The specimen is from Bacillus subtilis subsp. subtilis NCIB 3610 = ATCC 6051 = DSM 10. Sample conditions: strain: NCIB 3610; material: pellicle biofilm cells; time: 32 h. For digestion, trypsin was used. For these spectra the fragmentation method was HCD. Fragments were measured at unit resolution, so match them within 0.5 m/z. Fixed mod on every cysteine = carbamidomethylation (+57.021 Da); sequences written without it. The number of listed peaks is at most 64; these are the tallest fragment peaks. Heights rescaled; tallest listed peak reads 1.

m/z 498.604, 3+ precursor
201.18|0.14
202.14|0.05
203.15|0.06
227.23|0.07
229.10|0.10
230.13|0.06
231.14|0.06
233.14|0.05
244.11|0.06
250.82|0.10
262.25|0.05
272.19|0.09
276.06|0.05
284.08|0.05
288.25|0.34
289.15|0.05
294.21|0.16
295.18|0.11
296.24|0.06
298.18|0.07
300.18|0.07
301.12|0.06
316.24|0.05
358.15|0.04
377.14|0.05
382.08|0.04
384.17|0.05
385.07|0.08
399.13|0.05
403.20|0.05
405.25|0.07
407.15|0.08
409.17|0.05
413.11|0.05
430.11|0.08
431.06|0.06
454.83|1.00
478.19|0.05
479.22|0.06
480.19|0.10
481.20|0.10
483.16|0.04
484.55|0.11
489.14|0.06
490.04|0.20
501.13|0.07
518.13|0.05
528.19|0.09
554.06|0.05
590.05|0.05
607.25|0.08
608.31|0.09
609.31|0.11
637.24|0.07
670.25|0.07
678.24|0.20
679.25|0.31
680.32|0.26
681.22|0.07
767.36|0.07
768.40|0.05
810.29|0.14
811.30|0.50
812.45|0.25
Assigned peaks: b2 = 227.23 | y4^2 = 250.82 | y2 = 288.25 | b3 = 298.18 | y3 = 403.20 | y7 = 767.36
Proposed peptides:
1. IIAEDQGPGIPDIR - fairly confident, 90%
Modifications: none | Elemental formula: C65H108N18O22 | Calculated monoisotopic mass: 1492.7886 Da | Explained intensity: 10% | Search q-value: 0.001 | Source protein: Serine/threonine-protein kinase RsbT (rsbT, P42411) | Protein positions: 74-87 | Observed mass: 1492.790 Da | Order not shown by the fragments: E4-G7, P8-I10, I13-R14